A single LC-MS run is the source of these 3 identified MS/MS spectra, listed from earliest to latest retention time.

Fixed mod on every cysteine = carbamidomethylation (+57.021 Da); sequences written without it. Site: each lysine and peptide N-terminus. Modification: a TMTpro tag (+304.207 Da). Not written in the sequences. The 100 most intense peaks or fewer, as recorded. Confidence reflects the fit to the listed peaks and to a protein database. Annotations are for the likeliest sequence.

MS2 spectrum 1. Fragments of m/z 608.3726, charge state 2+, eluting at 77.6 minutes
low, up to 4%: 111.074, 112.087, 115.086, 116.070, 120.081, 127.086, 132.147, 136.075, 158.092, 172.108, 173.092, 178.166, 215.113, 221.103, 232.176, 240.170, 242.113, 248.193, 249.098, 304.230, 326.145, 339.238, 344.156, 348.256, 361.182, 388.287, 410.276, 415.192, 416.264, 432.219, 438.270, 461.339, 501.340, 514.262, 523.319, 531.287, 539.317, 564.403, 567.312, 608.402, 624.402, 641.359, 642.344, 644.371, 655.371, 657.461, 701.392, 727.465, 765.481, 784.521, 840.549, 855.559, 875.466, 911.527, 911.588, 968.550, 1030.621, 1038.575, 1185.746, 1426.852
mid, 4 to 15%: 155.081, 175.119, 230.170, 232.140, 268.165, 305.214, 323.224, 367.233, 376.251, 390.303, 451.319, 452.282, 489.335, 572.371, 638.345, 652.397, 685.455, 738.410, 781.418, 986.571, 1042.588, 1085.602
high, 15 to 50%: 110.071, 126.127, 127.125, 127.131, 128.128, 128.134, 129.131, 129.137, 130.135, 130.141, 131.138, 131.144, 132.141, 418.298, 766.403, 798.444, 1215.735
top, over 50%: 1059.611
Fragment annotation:
175.119  y1+
232.140  y2+
361.182  y3+
432.219  y4+
531.287  y5+
644.371  y6+
701.392  y7+
798.444  y8+
418.298  b1+
572.371  b3+
685.455  b4+
784.521  b5+
855.559  b6+
158.092  y1-NH3+
215.113  y2-NH3+
344.156  y3-NH3+
415.192  y4-NH3+
514.262  y5-NH3+
781.418  y8-NH3+
390.303  a1+
657.461  a4+
1215.735  precursor+
268.165  PGI internal
367.233  PGIV internal
438.270  PGIVA internal
567.312  PGIVAE internal
112.087  imm. R-NH3
305.214  intact tag
126.127  reporter
127.125  reporter
127.131  reporter
128.128  reporter
128.134  reporter
129.131  reporter
129.137  reporter
130.135  reporter
130.141  reporter
131.138  reporter
131.144  reporter
132.141  reporter
132.147  reporter
Likeliest peptide: LPGIVAEGR, confident

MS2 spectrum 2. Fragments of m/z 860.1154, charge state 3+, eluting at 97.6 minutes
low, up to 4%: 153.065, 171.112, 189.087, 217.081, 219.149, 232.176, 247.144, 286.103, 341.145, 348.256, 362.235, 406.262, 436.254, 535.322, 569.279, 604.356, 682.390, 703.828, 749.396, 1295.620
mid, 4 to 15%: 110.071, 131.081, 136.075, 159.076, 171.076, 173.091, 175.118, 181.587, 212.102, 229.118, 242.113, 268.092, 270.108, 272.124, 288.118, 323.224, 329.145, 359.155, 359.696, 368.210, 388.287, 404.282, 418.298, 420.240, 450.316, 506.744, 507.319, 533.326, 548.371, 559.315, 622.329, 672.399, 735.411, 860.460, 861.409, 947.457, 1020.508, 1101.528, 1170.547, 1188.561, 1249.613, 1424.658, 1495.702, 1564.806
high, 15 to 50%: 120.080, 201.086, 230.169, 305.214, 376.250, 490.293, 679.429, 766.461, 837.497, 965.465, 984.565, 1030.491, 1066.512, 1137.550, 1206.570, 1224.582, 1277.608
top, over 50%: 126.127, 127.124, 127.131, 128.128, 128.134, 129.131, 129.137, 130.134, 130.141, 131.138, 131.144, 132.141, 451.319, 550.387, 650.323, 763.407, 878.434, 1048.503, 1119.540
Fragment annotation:
451.319  y1+
550.387  y2+
679.429  y3+
766.461  y4+
837.497  y5+
984.565  y6+
376.250  b1+
490.293  b2+
650.323  b3+
763.407  b4+
878.434  b5+
965.465  b6+
1066.512  b7+
1137.550  b8+
1224.582  b9+
1295.620  b10+
1424.658  b11+
1495.702  b12+
947.457  b6-H2O+
1048.503  b7-H2O+
1119.540  b8-H2O+
1206.570  b9-H2O+
1277.608  b10-H2O+
348.256  a1+
622.329  a3+
735.411  a4+
131.081  AS-CO internal
159.076  AS internal
171.076  ST-H2O internal
171.112  AV internal
173.091  TA internal
189.087  ST internal
201.086  AE internal
217.081  SE internal
219.149  VF-CO internal
229.118  ID internal
247.144  VF internal
270.108  SAE-H2O internal
272.124  AEA internal
288.118  SAE internal
359.155  ASAE internal
120.080  imm. F
305.214  intact tag
126.127  reporter
127.124  reporter
127.131  reporter
128.128  reporter
128.134  reporter
129.131  reporter
129.137  reporter
130.134  reporter
130.141  reporter
131.138  reporter
131.144  reporter
132.141  reporter
Likeliest peptide: ANCIDSTASAEAVFASEVK, confident

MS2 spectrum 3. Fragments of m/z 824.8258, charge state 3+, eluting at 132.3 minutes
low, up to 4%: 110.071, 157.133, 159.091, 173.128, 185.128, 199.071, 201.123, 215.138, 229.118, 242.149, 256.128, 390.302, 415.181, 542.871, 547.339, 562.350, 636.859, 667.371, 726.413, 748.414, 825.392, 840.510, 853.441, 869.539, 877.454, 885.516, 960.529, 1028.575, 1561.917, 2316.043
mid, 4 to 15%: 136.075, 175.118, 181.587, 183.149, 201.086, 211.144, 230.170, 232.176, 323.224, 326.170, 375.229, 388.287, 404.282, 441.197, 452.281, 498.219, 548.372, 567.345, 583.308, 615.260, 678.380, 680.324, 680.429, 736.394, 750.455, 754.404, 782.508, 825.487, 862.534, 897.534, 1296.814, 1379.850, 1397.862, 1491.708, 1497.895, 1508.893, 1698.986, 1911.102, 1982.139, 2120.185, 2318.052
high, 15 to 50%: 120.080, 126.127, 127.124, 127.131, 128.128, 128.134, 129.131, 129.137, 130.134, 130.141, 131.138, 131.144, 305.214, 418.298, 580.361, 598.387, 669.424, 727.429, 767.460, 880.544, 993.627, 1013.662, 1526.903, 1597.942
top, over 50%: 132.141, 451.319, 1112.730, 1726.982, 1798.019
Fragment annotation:
451.319  y1+
598.387  y2+
669.424  y3+
782.508  y4+
869.539  y5+
404.282  b1+
567.345  b2+
680.429  b3+
767.460  b4+
880.544  b5+
993.627  b6+
862.534  b5-H2O+
326.170  PLD internal
441.197  PLDD internal
498.219  PLDDG internal
120.080  imm. F
136.075  imm. Y
305.214  intact tag
126.127  reporter
127.124  reporter
127.131  reporter
128.128  reporter
128.134  reporter
129.131  reporter
129.137  reporter
130.134  reporter
130.141  reporter
131.138  reporter
131.144  reporter
132.141  reporter
Likeliest peptide: VYISLLPLDDGLSLAFK, confident

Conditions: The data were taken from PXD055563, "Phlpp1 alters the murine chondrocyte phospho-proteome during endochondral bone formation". Source species: Mus musculus. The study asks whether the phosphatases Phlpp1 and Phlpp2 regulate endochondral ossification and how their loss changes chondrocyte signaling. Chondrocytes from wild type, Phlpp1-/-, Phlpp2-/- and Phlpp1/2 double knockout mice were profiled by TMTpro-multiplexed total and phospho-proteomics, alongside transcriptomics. Recorded for this sample: material: chondrocytes; extract: total protein (unenriched); fraction: 09. Digestion was done with trypsin. The mass spectrometer used for acquisition was Orbitrap Fusion Lumos.